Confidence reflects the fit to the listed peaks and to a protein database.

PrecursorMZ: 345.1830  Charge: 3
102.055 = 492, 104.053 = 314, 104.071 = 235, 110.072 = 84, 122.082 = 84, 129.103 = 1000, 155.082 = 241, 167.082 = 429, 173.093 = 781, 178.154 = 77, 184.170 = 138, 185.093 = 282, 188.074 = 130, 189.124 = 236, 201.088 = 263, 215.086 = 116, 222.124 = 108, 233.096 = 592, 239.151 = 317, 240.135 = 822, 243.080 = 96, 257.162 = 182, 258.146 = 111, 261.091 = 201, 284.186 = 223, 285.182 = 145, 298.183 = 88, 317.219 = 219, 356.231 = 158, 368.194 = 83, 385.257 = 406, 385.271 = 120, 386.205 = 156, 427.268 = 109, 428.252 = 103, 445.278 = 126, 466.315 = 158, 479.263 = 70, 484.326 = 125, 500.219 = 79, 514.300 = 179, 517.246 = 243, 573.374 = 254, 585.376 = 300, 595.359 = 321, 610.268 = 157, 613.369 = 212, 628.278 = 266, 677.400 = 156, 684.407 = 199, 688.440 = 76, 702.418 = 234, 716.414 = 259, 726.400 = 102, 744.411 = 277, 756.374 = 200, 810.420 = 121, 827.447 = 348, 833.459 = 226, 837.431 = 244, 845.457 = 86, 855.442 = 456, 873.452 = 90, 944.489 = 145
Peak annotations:
189.124 → y(2) +VA
317.219 → y(3) +K
445.278 → y(4) +Q
573.374 → y(5) +K
702.418 → y(6) +E
833.459 → y(7) +M
201.088 → b(2) +AE
944.489 → b(8)
427.268 → y(4)-H2O
428.252 → y(4)-NH3
684.407 → y(6)-H2O
173.093 → a(2)
356.231 → int QKV
368.194 → int EKQ-H2O
385.257 → int KQK
386.205 → int EKQ
484.326 → int KQKV
514.300 → int EKQK
517.246 → int MEKQ
102.055 → immonium E
104.053 → immonium M
Candidate: AEMEKQKVA (confidence 0.99)
Chemical formula: C43H76N12O15S; Explained intensity: 34%; Cleavages seen: 7 of 8; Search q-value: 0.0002; Source protein: Tyrosine-protein phosphatase non-receptor type 23 (PTPN23, Q9H3S7); Location: 1292-1300; Organism: Homo sapiens

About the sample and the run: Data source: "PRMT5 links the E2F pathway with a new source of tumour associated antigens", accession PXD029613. The specimen is from Homo sapiens. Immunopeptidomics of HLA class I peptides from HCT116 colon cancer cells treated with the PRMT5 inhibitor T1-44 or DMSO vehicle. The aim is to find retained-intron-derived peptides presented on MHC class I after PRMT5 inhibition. Recorded for this sample: strain: HCT116; material: colon cancer cells. The peptides were not produced by a protease digestion step. These spectra were measured on Orbitrap Fusion Lumos.